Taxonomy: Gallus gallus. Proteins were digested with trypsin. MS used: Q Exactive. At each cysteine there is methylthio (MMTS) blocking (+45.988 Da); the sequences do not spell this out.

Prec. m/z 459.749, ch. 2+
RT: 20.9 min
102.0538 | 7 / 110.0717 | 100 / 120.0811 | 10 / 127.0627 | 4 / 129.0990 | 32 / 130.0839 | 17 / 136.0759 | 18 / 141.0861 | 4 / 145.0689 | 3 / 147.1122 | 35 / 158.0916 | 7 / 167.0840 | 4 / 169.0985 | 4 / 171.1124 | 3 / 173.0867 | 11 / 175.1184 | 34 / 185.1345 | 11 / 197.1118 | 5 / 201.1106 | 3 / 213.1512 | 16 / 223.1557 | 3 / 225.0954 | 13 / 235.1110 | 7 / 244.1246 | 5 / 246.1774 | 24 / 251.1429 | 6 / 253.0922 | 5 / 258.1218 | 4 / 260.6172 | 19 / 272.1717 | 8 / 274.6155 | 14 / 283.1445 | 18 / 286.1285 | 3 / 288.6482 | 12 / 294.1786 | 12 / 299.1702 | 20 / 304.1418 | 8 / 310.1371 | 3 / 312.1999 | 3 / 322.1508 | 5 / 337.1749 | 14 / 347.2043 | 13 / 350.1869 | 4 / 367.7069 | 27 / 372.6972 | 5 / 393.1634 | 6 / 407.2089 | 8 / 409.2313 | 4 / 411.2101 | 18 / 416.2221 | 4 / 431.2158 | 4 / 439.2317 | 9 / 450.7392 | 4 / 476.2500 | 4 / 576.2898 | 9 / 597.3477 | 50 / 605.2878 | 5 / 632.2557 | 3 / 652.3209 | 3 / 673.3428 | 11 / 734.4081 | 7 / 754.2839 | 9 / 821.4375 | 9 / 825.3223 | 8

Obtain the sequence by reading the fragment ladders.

At charge 2+, a precursor m/z of 459.749 gives a neutral mass of 917.483 Da.

Here is the y series, read from the C-terminus and starting from water plus a proton (19.018):
y1 175.1184: +156.1006 = R
y3 347.2043: +172.0859 = a gap (could be A + T, in either order)
y5 597.3477: +250.1434 = a gap (could be H + L/I, in either order)
y6 734.4081: +137.0604 = H
y7 821.4375: +87.0294 = S
Final y -> MH+: 97.05 = P

Here is the b series, read from the N-terminus and starting from a proton (1.007):
b? 322.1508: +321.1435 = a gap, left open
b? 673.3428: +351.1920 = a gap, left open
Mass difference, last b ion to MH+ minus H2O: 227.14 = a gap (could be A + R, or L/I + N, or Q + V, in either order)

The complement of y 347.2043 lies 101.05 from b 673.3428: T
The complement of y 175.1184 lies 71.04 from b 673.3428: A

Result: PSH[gap 250.1434]TAR, incomplete where a mass is shown.

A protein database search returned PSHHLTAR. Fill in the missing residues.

250.1434: HL, 250.143 by calculation
Its calculated mass is 917.483 Da, and the precursor gives 917.483.

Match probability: 99%
Peak assignments: 110.0717 imm H; 597.3477 y5+; 175.1184 y1+; 367.7069 y6++; 337.1749 b6++; 347.2043 y3+; 673.3428 b6+; 821.4375 y7+; 304.1418 b3-H2O+; 734.4081 y6+; 158.0916 y1-NH3+; 372.6972 b7++; 322.1508 b3+; 450.7392 parent-H2O++; 167.0840 b2-H2O+